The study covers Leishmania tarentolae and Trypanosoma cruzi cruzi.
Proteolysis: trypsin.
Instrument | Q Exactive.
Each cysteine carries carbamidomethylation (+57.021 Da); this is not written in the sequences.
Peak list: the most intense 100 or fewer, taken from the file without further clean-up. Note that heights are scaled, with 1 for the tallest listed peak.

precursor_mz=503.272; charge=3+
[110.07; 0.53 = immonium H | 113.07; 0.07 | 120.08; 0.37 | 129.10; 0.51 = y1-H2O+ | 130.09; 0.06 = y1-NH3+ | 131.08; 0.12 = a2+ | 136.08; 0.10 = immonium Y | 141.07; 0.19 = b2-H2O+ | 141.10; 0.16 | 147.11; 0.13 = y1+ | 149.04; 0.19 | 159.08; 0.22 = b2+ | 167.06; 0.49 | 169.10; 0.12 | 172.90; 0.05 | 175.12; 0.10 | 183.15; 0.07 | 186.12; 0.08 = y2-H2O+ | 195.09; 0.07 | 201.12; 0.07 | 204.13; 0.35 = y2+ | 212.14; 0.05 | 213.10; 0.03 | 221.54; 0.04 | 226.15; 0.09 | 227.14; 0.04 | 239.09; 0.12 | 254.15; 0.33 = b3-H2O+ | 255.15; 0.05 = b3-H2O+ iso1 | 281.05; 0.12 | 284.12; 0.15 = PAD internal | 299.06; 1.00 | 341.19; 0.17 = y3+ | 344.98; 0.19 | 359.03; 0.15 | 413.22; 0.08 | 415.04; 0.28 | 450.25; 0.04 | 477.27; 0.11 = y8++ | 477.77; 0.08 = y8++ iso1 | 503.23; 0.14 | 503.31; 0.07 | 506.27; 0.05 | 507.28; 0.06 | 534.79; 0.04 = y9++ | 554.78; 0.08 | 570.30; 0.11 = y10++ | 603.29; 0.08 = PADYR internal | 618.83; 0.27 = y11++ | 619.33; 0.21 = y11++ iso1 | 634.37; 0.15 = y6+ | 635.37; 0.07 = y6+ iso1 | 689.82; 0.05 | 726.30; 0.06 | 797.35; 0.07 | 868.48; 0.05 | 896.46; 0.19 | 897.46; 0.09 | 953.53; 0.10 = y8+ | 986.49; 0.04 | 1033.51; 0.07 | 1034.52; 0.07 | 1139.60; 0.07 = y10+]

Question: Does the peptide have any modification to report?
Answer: No modifications to list.

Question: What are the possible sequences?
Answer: GTLPADYRPPVHGK (confidence 0.99)

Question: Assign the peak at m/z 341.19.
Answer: You are looking at y3+ at m/z 341.19, which corresponds to the last 3 residues (HGK), charge 1+.